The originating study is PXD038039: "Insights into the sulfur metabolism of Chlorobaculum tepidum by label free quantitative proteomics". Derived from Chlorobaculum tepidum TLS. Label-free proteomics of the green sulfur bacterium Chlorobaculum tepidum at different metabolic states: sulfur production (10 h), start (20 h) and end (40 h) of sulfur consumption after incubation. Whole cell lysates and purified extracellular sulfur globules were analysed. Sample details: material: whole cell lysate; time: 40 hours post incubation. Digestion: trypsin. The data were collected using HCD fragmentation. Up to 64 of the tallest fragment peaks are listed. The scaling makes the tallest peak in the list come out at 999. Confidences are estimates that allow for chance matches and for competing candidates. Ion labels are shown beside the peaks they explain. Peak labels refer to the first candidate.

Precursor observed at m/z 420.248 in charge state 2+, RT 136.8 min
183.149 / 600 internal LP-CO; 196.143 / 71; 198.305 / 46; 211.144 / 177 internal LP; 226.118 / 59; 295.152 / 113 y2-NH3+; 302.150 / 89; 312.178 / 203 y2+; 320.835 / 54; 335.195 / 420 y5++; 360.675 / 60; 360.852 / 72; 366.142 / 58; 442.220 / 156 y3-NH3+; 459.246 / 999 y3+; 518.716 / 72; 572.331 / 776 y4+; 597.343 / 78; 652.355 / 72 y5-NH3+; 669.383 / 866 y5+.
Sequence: GLPLFHR
Match probability: 0.99
Close rivals: none
Modifications: none | Molecular formula: C40H62N12O8 | Calculated monoisotopic mass: 838.4814 Da | Intensity explained: 87% | Cleavages seen: 4 of 6 | From protein: Probable molybdenum cofactor guanylyltransferase (mobBA, Q8KCT0) | Residues: 152-158 | Precursor neutral mass: 838.481 Da